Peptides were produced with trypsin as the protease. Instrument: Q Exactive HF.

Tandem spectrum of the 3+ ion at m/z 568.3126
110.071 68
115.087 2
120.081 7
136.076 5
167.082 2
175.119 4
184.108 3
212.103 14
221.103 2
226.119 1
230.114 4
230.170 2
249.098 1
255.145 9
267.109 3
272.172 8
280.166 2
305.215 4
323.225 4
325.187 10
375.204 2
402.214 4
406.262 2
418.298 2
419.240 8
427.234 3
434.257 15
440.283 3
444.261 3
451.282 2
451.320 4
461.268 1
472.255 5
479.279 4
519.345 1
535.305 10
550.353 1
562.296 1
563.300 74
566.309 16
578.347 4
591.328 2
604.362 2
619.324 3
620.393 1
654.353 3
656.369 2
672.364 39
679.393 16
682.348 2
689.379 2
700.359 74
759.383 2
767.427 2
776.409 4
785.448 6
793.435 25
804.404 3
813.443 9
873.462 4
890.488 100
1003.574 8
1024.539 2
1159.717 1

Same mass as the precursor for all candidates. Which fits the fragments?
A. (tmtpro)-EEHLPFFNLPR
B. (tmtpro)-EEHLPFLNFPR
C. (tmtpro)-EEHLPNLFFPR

Best fit: C
Matched b and y ions by option: 9 for A, 10 for B and 13 for C.

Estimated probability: 0.99
Ions assigned: 890.488 -> y7, 700.359 -> b3, 563.300 -> b2, 110.071 -> H immonium, 672.364 -> a3, 793.435 -> y6, 566.309 -> y4, 679.393 -> y5, 434.257 -> b1, 212.103 -> internal PN, 325.187 -> internal LPN, 535.305 -> a2, 255.145 -> y2-NH3, 813.443 -> b4, 272.172 -> y2, 419.240 -> y3, 1003.574 -> y8, 120.081 -> F immonium, 785.448 -> a4, 472.255 -> internal PNLF, 776.409 -> y6-NH3, 175.119 -> y1, 873.462 -> y7-NH3, 305.215 -> cleaved tag, 402.214 -> y3-NH3, 267.109 -> internal EH, 619.324 -> internal PNLFF, 184.108 -> internal PN-CO, 682.348 -> b3-H2O, 406.262 -> a1, 1024.539 -> b6, 375.204 -> internal NLF, 249.098 -> internal EH-H2O